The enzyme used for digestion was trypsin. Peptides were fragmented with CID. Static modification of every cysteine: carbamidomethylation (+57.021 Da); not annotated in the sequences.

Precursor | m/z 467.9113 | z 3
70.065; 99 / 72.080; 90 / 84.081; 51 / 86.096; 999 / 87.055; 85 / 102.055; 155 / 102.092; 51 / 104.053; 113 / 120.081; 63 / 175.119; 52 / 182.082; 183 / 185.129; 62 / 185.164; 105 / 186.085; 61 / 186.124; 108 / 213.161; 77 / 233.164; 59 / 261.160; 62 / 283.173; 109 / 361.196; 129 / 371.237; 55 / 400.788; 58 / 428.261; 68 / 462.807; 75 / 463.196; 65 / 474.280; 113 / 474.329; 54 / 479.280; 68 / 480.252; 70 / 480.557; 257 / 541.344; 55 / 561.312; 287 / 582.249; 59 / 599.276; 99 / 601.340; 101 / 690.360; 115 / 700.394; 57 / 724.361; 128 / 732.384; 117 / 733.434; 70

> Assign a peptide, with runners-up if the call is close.
IANADNLESIWR, probability 99%

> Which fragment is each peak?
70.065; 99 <?> / 72.080; 90 <?> / 84.081; 51 <?> / 86.096; 999 <immonium L/I> / 87.055; 85 <immonium N> / 102.055; 155 <immonium E> / 102.092; 51 <?> / 104.053; 113 <?> / 120.081; 63 <?> / 175.119; 52 <y1> / 182.082; 183 <?> / 185.129; 62 <b2> / 185.164; 105 <?> / 186.085; 61 <int. AN> / 186.124; 108 <?> / 213.161; 77 <?> / 233.164; 59 <?> / 261.160; 62 <?> / 283.173; 109 <?> / 361.196; 129 <y2> / 371.237; 55 <?> / 400.788; 58 <?> / 428.261; 68 <?> / 462.807; 75 <?> / 463.196; 65 <?> / 474.280; 113 <y3> / 474.329; 54 <?> / 479.280; 68 <?> / 480.252; 70 <?> / 480.557; 257 <?> / 541.344; 55 <?> / 561.312; 287 <y4> / 582.249; 59 <b6-NH3> / 599.276; 99 <b6> / 601.340; 101 <?> / 690.360; 115 <y5> / 700.394; 57 <?> / 724.361; 128 <?> / 732.384; 117 <?> / 733.434; 70 <?>

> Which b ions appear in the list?
b2 and b6.

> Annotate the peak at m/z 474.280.
m/z 474.280 is assigned as y3, that is, the last 3 residues (IWR), charge 1+.

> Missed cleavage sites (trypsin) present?
No site was missed.